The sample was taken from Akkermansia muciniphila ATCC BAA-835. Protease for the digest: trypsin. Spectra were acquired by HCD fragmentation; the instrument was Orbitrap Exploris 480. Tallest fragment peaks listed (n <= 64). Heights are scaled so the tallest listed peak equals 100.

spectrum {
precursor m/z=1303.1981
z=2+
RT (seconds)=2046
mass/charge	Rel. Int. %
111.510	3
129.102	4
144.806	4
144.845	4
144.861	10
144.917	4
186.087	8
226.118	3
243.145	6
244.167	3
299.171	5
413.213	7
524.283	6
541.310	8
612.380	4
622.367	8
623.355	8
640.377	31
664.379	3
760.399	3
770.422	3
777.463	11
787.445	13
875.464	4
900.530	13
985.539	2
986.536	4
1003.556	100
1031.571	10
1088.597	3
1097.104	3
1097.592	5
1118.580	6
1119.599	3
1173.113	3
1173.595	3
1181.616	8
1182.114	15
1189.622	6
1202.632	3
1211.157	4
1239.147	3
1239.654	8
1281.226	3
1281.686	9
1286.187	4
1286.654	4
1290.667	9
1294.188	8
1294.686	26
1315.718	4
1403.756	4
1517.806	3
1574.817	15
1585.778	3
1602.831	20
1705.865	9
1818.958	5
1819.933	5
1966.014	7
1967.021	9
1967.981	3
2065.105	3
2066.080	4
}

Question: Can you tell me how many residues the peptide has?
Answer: 23 residues in total.

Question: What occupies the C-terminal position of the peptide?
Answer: Lysine, written K.

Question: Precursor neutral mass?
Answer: The calculation (m/z − 1.00728) × 2 returns 2604.382 Da.

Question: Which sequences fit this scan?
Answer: ANLNKVFLMGNLTADPELRYTPK
Confidence: 99%

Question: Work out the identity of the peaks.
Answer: 244.167 y2, 664.379 y5, 777.463 y6, 1003.556 y8, 1118.580 y9, 1189.622 y10, 1290.667 y11, 1403.756 y12, 1517.806 y13, 1574.817 y14, 1705.865 y15, 1818.958 y16, 1966.014 y17, 186.087 b2, 299.171 b3, 413.213 b4, 541.310 b5, 640.377 b6, 787.445 b7, 900.530 b8, 1031.571 b9, 1088.597 b10, 1202.632 b11, 1315.718 b12, 1602.831 b15, 1181.616 b21^2, 129.102 y1-H2O, 985.539 y8-H2O, 986.536 y8-NH3, 524.283 b5-NH3, 622.367 b6-H2O, 623.355 b6-NH3, 770.422 b7-NH3, 1173.113 b21-NH3^2, 612.380 a6, 1294.188 prec-H2O^2, 1294.686 prec-NH3^2, 243.145 internal-NK, 760.399 internal-PELRYT, 1182.114 b21^2 13C, 1967.021 y17 13C

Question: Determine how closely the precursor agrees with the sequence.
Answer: Theoretical m/z 1303.1940; mass error +3.2 ppm.